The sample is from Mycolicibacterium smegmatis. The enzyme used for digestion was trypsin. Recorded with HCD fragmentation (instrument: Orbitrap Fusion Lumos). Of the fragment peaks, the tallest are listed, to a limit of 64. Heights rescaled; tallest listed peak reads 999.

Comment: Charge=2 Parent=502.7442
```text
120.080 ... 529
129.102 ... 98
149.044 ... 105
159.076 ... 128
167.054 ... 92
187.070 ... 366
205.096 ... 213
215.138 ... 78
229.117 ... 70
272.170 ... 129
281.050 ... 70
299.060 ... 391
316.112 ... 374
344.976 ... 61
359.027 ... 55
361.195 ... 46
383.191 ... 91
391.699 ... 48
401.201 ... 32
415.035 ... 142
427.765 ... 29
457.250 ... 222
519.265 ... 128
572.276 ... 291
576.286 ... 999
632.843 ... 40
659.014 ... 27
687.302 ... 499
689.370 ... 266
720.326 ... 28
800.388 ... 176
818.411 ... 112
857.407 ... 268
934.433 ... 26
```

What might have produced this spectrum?
ADEIGGTWR (confident, 99%)

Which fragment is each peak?
159.076,a2
187.070,b2
316.112,b3
361.195,y2
401.201,y7-NH3++
519.265,y4
576.286,y5
689.370,y6
818.411,y7

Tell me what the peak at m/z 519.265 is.
That peak, m/z 519.265, is y4: the last 4 residues (GTWR), charge 1+.